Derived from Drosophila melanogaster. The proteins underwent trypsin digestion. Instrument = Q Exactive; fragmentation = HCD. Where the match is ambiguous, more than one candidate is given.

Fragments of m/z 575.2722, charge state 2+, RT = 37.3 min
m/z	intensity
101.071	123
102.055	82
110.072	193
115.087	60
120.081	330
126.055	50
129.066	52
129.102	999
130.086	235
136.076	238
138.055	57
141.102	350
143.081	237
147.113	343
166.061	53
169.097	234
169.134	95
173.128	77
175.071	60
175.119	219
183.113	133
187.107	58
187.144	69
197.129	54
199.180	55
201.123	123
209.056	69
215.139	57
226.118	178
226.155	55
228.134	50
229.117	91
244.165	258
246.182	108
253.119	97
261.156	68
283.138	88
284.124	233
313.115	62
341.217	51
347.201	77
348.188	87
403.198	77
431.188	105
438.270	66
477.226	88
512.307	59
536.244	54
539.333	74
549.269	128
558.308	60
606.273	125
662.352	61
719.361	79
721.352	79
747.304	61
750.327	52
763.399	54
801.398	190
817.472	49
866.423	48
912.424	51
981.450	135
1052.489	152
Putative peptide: PADFIEESNK
Match confidence: 99%
Modified residues: none; Formula: C50H76N12O19; Protein: SR-related CTD associated factor 6 (scaf6, Q8I9J8); Protein positions: 878-887; Residues whose order the peaks leave open: none
Labelled peaks: imm(E) 102.055, imm(F) 120.081, y1-18 129.102, y1-17 130.086, a2 141.102, y1 147.113, b2 169.097, y2 261.156, b3 284.124, y3 348.188, a4 403.198, b4 431.188, y4 477.226, y5 606.273, y6 719.361, y7 866.423, y8 981.450, y9 1052.489